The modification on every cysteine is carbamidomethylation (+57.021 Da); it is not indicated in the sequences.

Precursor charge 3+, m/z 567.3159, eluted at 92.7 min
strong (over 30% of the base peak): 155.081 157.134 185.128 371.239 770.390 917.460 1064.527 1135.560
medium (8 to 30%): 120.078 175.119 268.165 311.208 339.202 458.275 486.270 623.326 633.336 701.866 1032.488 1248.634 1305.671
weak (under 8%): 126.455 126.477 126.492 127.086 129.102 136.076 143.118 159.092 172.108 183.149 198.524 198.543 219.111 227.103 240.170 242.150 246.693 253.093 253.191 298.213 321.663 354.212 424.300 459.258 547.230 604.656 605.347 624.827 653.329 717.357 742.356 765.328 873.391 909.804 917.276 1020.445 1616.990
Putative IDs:
1. IALPGLAFFFHDPVR	99%
Mass error: +0.7 ppm | Matched intensity: 85% | Bond coverage: 12 of 14 | Protein: Importin N-terminal domain-containing protein (SMACR_03526, A0A8S9A677) | Location: 709-723 | Precursor neutral mass: 1698.926 Da
Fragment annotation: F immonium = 120.08 | int(PG-CO) = 127.09 | int(PG) = 155.08 | a2 = 157.13 | y1 = 175.12 | b2 = 185.13 | int(AF) = 219.11 | int(GLA) = 242.15 | int(HD) = 253.09 | int(LPG) = 268.17 | b3 = 298.21 | int(ALPG) = 339.20 | y3-NH3 = 354.21 | y3 = 371.24 | y4 = 486.27 | int(FFHD) = 547.23 | y5 = 623.33 | y10++ = 624.83 | int(PGLAFF) = 633.34 | y11++ = 653.33 | y12++ = 701.87 | y6 = 770.39 | y7 = 917.46 | y8 = 1064.53 | y9 = 1135.56 | y10 = 1248.63 | y11 = 1305.67

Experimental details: Species of origin: Sordaria macrospora. The proteins underwent trypsin digestion.